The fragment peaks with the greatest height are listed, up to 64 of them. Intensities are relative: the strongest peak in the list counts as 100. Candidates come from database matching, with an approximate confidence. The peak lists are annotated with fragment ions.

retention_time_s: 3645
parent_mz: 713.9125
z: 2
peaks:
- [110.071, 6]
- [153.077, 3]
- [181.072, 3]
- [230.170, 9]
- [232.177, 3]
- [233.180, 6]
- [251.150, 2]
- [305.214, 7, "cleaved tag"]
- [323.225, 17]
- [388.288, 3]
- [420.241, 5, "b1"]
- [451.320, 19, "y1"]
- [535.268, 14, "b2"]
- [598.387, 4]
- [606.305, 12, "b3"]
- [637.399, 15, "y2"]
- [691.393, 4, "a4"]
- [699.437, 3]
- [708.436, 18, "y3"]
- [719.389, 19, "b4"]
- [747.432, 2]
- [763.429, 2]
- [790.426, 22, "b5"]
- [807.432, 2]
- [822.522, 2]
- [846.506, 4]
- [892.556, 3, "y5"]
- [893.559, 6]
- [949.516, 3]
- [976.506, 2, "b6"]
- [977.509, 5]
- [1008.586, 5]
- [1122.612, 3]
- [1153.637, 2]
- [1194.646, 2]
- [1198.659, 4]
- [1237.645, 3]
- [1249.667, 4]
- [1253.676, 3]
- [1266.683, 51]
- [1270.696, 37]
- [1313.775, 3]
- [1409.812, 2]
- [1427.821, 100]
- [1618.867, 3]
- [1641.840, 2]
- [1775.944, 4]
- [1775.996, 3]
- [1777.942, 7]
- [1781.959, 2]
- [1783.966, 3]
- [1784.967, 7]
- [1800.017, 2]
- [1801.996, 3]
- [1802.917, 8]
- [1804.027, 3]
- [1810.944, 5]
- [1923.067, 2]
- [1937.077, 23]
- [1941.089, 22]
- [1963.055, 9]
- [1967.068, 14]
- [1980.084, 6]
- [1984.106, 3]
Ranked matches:
  (tmtpro)-DDAIAWK(tmtpro)	0.99
PTMs: a TMTpro tag on the N-terminus and a TMTpro tag on K7
Chemical formula: C53[13C]14H105N11[15N]4O18
Intensity explained: 24%
Protein's organism: Rattus norvegicus
Residues whose order the peaks leave open: none

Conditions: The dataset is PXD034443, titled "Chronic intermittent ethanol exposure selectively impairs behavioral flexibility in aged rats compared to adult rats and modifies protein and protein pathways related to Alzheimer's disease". This one is from Rattus norvegicus. Sample conditions: material: hippocampus; time: aged (70 weeks old at start); tmt mix: ethanol gavage and water gavage rats; fraction: 24. The protease used was trypsin. Mass spectrometer used: Q Exactive HF.